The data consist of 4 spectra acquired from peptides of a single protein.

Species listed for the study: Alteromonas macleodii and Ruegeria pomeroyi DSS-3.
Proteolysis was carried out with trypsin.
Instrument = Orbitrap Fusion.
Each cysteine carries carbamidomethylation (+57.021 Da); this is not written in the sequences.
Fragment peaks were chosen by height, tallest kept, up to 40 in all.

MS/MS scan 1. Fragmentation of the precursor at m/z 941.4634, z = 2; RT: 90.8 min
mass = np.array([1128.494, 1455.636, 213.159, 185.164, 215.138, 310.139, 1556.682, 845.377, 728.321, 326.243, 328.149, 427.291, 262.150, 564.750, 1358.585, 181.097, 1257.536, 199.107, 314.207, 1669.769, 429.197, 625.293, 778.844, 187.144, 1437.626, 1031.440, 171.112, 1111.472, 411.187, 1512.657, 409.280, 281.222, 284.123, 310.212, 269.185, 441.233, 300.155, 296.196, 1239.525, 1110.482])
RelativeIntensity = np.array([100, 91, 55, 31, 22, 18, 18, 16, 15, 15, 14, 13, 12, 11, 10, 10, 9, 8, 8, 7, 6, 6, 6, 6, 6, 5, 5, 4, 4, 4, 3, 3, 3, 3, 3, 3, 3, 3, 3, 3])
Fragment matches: y2 +SR (262.150) | y5 +SFE (625.293) | y7 +GY (845.377) | y9 +GE (1031.440) | y10 +P (1128.494) | y10++ (564.750) | y11 +E (1257.536) | y12 +T (1358.585) | y13 +P (1455.636) | y13++ (728.321) | y14 +T (1556.682) | y14++ (778.844) | y15 +I (1669.769) | b2 +LV (213.159) | b3 +I (326.243) | b4 +T (427.291) | y10-H2O (1110.482) | y10-NH3 (1111.472) | y11-H2O (1239.525) | y13-H2O (1437.626) | b4-H2O (409.280) | a2 (185.164) | int TP-CO (171.112) | int TP-H2O (181.097) | int IT-CO (187.144) | int TP (199.107) | int IT (215.138) | int EPG (284.123) | int VIT-H2O (296.196) | int TPT (300.155) | int PTE-H2O (310.139) | int VIT (314.207) | int PTE (328.149) | int TPTE (429.197)
Assignment: LVITPTEPGEGYSFESR (confident, 99%)

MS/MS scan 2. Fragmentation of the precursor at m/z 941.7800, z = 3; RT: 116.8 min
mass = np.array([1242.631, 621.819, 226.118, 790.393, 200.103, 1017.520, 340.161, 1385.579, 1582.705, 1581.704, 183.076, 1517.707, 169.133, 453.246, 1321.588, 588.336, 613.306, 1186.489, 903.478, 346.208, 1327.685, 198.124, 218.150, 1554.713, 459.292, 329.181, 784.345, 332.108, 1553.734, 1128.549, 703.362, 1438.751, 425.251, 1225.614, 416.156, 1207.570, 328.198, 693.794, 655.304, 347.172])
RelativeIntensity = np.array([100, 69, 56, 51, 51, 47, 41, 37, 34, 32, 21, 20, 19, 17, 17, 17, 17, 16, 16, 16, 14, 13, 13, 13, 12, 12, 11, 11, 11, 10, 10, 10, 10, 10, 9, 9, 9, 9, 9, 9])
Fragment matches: y2 +AK (218.150) | y3 +Q (346.208) | y4 +I (459.292) | y5 +E (588.336) | y6 +D (703.362) | y7 +S (790.393) | y8 +I (903.478) | y9 +N (1017.520) | y11 +PQ (1242.631) | y11++ (621.819) | y13 +PV (1438.751) | b2 +AQ (200.103) | b3 +F (347.172) | b11 (1385.579) | b13 +PV (1581.704) | y3-H2O (328.198) | y3-NH3 (329.181) | y10-NH3 (1128.549) | y11-NH3 (1225.614) | y11-NH3++ (613.306) | b2-NH3 (183.076) | b11-CH4SO (1321.588) | b13-CH4SO (1517.707) | int PQ-CO (198.124) | int PQ (226.118) | int SDE (332.108) | int PQN (340.161) | int DHY (416.156) | int PQNI (453.246) | int PQNISD (655.304) | b13 iso1 (1582.705)
Assignment: AQFTM(+15.99)LFDHYDPVPQNISDEIQAK (confident, 99%)

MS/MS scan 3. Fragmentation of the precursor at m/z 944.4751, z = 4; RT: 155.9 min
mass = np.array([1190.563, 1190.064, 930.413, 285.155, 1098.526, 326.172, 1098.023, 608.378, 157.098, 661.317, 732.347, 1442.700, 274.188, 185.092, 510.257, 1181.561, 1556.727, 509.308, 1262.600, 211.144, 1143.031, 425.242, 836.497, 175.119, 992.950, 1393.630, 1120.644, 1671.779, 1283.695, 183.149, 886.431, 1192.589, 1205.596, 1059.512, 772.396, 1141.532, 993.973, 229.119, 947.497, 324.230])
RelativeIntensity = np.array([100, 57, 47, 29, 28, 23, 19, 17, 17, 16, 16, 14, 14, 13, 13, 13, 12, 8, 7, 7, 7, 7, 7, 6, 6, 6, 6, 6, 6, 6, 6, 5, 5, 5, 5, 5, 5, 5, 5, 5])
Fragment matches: y1 +R (175.119) | y2 +V (274.188) | y5 +EEE (661.317) | y8 +PGD (930.413) | y10 +FK (1205.596) | y11 +G (1262.600) | y12 +M (1393.630) | y13 +Y (1556.727) | y17++ (992.950) | y19++ +PL (1098.023) | y19+++ (732.347) | y20++ +S (1141.532) | y21++ +P (1190.064) | b2 +GV (157.098) | b3 +Q (285.155) | b6 +PLL (608.378) | b11 (1120.644) | b12 +Y (1283.695) | y21-NH3++ (1181.561) | int PL-CO (183.149) | int PS (185.092) | int PL (211.144) | int ID (229.119) | int PLL (324.230) | int PLD (326.172) | int PLDV (425.242) | int PLLNA (509.308) | int PSPLD (510.257) | y19++ iso1 (1098.526) | y21++ iso1 (1190.563)
Assignment: GVQPLLNAVIDYLPSPLDVVDYMGFKPGDEEEVR (confident, 99%)

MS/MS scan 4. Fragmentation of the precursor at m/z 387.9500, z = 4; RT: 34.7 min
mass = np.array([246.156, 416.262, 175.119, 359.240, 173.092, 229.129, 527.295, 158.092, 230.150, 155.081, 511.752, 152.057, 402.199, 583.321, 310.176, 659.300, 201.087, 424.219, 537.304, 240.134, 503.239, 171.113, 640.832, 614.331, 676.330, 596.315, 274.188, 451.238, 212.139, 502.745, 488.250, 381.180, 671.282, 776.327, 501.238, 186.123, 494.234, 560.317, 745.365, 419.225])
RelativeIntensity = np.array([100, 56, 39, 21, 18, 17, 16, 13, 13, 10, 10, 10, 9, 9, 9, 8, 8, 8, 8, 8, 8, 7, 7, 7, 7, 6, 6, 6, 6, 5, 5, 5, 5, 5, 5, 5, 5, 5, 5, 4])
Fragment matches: y1 +R (175.119) | y2 +A (246.156) | y3 +L (359.240) | y4 +G (416.262) | b2 +TK (230.150) | b4 +GD (402.199) | b6 +QE (659.300) | b9++ +KMS (503.239) | y1-NH3 (158.092) | y2-NH3 (229.129) | y5-NH3 (527.295) | y6-NH3 (614.331) | y7-NH3 (745.365) | b2-H2O (212.139) | b9-H2O++ (494.234) | int GL (171.113) | int KG (186.123)
Assignment: TKGDQEKMSQGLAR (confident, 99%)

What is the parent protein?
Elongation factor G (fusA, Q5LMR4, Ruegeria pomeroyi).

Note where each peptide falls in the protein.
GVQPLLNAVIDYLPSPLDVVDYMGFKPGDEEEVR (278-311), TKGDQEKMSQGLAR (430-443), LVITPTEPGEGYSFESR (525-541), AQFTMLFDHYDPVPQNISDEIQAK (680-703).

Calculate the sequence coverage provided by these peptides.
Coverage by residue: 89 of 705 (13%).